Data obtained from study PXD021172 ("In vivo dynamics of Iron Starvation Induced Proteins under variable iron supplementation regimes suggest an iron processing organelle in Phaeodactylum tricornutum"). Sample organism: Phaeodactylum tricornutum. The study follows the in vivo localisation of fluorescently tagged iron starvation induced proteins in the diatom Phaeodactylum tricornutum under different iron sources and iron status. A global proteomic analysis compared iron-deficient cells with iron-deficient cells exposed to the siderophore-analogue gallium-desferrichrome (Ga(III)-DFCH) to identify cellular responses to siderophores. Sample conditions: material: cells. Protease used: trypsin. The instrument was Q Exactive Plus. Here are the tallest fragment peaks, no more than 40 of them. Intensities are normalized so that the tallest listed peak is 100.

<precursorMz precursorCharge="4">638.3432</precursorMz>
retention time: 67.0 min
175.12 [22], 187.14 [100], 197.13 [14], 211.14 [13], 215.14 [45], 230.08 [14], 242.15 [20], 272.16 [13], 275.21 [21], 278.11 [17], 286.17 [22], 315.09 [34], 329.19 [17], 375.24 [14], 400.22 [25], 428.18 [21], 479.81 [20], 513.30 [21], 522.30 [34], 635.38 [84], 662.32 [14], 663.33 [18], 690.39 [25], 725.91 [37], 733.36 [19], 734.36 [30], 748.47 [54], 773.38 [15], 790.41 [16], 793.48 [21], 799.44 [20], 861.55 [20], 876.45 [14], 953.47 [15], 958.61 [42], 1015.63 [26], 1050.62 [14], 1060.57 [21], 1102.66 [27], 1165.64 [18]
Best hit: TGIQIYNYFATLDEKYEILKK
Posterior probability: 99%
Modifications: none | Protein's organism: Phaeodactylum tricornutum | Measured neutral mass: 2549.344 Da
Ions assigned:
b3: 272.16
y2: 275.21
int(ATL): 286.17
b4: 400.22
b5: 513.30
y11^2: 690.39
y12^2: 725.91
b7-NH3: 773.38
b7: 790.41
y6: 793.48
y13^2: 799.44
b8: 953.47
y8: 1050.62
y9: 1165.64